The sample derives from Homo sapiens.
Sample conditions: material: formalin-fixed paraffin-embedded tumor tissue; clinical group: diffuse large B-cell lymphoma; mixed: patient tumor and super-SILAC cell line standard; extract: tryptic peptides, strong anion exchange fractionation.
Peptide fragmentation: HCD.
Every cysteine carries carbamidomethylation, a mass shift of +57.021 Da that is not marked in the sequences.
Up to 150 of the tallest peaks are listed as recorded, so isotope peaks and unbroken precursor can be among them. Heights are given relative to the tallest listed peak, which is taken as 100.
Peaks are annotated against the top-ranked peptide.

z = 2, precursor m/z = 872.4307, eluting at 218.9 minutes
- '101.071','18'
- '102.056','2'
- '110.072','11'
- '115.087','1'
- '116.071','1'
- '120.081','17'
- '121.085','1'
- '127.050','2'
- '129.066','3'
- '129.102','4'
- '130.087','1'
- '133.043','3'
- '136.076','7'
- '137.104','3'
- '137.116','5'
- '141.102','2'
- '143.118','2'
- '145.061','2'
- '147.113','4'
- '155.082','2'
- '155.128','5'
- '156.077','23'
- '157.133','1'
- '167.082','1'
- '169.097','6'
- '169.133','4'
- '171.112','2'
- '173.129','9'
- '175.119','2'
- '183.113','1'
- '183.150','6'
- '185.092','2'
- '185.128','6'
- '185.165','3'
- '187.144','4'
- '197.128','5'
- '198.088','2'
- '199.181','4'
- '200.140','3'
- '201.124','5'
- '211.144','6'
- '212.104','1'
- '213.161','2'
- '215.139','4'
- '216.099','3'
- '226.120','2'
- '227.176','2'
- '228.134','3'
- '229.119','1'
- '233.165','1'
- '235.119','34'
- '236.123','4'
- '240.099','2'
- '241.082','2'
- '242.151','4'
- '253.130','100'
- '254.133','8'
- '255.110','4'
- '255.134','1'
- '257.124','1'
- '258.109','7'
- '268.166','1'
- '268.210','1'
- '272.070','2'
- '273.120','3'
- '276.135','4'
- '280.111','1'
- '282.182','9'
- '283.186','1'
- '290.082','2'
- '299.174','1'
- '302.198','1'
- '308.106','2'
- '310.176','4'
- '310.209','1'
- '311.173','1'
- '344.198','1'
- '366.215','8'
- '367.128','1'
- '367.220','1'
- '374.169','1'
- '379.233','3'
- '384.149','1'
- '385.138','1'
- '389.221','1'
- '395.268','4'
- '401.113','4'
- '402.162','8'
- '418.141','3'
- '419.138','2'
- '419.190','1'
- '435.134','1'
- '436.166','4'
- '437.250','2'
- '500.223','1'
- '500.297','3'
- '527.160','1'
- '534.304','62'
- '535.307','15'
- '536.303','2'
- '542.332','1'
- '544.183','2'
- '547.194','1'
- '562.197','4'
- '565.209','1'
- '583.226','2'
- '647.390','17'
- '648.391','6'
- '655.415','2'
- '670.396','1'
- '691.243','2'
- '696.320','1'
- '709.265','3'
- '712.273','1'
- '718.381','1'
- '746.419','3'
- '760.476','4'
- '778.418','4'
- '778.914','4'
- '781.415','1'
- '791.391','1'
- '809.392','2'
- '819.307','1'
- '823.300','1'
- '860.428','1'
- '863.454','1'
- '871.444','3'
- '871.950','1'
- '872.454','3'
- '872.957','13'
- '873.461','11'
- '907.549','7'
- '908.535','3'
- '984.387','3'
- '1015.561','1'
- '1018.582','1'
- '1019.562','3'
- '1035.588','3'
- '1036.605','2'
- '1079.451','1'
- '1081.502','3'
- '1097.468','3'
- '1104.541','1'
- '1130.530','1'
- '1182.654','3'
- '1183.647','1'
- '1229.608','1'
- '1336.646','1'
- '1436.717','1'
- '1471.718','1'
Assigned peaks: 156.08 (y1), 253.13 (y2), 366.22 (y3), 437.25 (y4), 534.30 (y5), 647.39 (y6), 760.48 (y7), 907.55 (y8), 1035.59 (y9), 1182.65 (y10), 1471.72 (y12), 145.06 (b2), 273.12 (b3), 402.16 (b4), 562.20 (b5), 709.27 (b6), 984.39 (b8), 1097.47 (b9), 235.12 (y2-H2O), 1018.58 (y9-NH3), 791.39 (y13-H2O++), 127.05 (b2-H2O), 255.11 (b3-H2O), 384.15 (b4-H2O), 385.14 (b4-NH3), 544.18 (b5-H2O), 691.24 (b6-H2O), 819.31 (b7-H2O), 1079.45 (b9-H2O), 374.17 (a4), 141.10 (int. PA-CO), 157.13 (int. AL-CO), 169.10 (int. PA), 183.15 (int. LP-CO), 185.13 (int. AL), 198.09 (int. SQ-H2O), 199.18 (int. IL-CO), 211.14 (int. LP), 216.10 (int. SQ), 227.18 (int. IL), 240.10 (int. QE-H2O), 258.11 (int. QE), 272.07 (int. EC-H2O), 276.14 (int. FQ), 280.11 (int. CF-CO), 282.18 (int. LPA), 290.08 (int. EC), 308.11 (int. CF), 379.23 (int. PALP), 389.22 (int. QFI), 395.27 (int. ILPA), 418.14 (int. QEC), 436.17 (int. CFQ), 565.21 (int. QECF), 101.07 (imm. Q), 102.06 (imm. E), 110.07 (imm. H), 120.08 (imm. F), 133.04 (imm. C(cam)), 121.09 (imm. F 13C), 236.12 (y2-H2O 13C), 254.13 (y2 13C), 255.13 (y2 13C2), 283.19 (int. LPA 13C), 367.22 (y3 13C), 535.31 (y5 13C), 648.39 (y6 13C), 1183.65 (y10 13C)
Putative peptide: GSQECFQFILPALPH
P(correct): 99%
Modifications: only the fixed ones
Chemical formula: C80H118N20O22S
Backbone bonds with an ion: 13 of 14
Protein: Gephyrin (GPHN, Q9NQX3)
Position in protein: 150-164
Order not shown by the fragments: G1-S2